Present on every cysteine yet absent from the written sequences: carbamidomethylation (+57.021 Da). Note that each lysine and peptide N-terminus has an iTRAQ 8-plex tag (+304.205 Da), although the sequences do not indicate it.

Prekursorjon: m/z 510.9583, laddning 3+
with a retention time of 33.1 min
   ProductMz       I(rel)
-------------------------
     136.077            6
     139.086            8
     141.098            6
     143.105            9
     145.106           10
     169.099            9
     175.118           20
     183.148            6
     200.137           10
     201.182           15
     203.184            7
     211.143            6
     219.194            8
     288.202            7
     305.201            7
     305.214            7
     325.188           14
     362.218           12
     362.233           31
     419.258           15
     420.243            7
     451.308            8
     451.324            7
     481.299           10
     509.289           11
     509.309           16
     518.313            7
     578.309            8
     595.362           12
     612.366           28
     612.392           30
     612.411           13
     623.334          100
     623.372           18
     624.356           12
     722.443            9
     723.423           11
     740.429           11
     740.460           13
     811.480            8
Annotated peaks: 175.118 (y1 +R) | 288.202 (y2 +I) | 612.392 (y5 +PLN) | 740.429 (y6 +Q) | 811.480 (y7 +A) | 362.233 (b1 +G) | 509.309 (b2 +F) | 623.334 (b3 +N) | 723.423 (y6-NH3) | 362.218 (y6-NH3 2+) | 481.299 (a2) | 595.362 (a3) | 183.148 (internal-PL-CO) | 211.143 (internal-PL) | 325.188 (internal-PLN) | 305.214 (cleaved tag)
Best candidate: GFNPAQPLNIR, 99%
PTMs: only the fixed ones
Monoisotopic mass: 1529.8621 Da
Explained intensity: 55%
Protein match: Nucleoporin 160 (NUP160, A0ABI7Y2M6)
Species: Felis catus
Precursor neutral mass: 1529.853 Da

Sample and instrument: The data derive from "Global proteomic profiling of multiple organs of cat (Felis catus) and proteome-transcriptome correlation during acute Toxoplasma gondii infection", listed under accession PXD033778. The sample was taken from Felis catus. The sample: time: 7 days post-infection. Proteolysis was carried out with trypsin. Measured on TripleTOF 5600.